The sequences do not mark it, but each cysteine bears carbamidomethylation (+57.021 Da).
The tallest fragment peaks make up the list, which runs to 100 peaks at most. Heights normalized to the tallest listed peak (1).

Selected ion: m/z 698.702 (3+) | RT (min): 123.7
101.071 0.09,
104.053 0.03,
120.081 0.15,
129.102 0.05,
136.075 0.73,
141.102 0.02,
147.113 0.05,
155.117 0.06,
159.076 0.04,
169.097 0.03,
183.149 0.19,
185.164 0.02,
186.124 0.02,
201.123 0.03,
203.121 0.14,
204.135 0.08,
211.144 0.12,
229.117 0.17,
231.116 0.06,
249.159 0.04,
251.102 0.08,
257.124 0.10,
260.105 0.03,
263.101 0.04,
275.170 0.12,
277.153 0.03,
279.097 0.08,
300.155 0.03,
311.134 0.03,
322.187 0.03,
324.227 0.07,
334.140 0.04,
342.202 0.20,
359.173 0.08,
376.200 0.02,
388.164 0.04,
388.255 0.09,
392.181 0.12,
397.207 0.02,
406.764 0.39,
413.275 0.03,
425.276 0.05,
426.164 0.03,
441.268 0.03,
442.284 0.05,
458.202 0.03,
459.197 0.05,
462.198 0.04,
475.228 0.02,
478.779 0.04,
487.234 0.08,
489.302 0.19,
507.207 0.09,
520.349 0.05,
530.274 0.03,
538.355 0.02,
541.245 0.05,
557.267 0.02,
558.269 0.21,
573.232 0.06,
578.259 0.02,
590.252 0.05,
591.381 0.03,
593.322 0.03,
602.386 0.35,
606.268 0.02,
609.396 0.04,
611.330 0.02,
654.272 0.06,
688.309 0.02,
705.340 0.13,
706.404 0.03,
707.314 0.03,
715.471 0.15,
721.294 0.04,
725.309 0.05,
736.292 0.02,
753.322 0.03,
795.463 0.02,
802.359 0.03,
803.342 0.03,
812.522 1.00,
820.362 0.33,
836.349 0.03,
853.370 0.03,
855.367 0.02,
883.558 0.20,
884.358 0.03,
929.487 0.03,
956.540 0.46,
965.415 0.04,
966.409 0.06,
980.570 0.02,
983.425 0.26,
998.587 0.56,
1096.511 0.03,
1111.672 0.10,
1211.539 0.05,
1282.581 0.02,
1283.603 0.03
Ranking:
- VMQQAFDYLDAPILTIAGK, probability 0.99
Calculated monoisotopic mass: 2093.0867 Da
Share of listed intensity explained: 81%
Bond coverage: 17 of 18
Precursor neutral mass: 2093.084 Da
Assigned peaks:
Imm-Q	101.071
Imm-M	104.053
Imm-F	120.081
y1-H2O+	129.102
Imm-Y	136.075
internal AP-CO	141.102
y1+	147.113
internal AP	169.097
internal PI-CO	183.149
y2-H2O+	186.124
internal LD-CO	201.123
a2+	203.121
y2+	204.135
internal PI	211.144
internal LD	229.117
b2+	231.116
internal YL-CO	249.159
internal DY-CO	251.102
internal QQ	257.124
internal MQ	260.105
internal FD	263.101
y3+	275.170
internal YL	277.153
internal DY	279.097
internal LDA	300.155
internal PIL	324.227
internal AFD	334.140
b3+	359.173
internal MQQ	388.164
y4+	388.255
internal DYL	392.181
internal LDAP	397.207
y8++	406.764
internal PILT	425.276
internal FDY	426.164
y9++	442.284
internal QAFD	462.198
internal QQAF	475.228
b4+	487.234
y5+	489.302
internal DYLD	507.207
a5+	530.274
b5-NH3+	541.245
b5+	558.269
y6+	602.386
internal PILTIA	609.396
b6-NH3+	688.309
b6+	705.340
y7+	715.471
b7-H2O+	802.359
b7-NH3+	803.342
y8+	812.522
b7+	820.362
y9+	883.558
b8-H2O+	965.415
b8-NH3+	966.409
y10-H2O+	980.570
b8+	983.425
y10+	998.587
b9+	1096.511
y11+	1111.672
b10+	1211.539
b11+	1282.581

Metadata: The peptides come from proteins digested with trypsin. These are HCD spectra acquired on Orbitrap Exploris 480.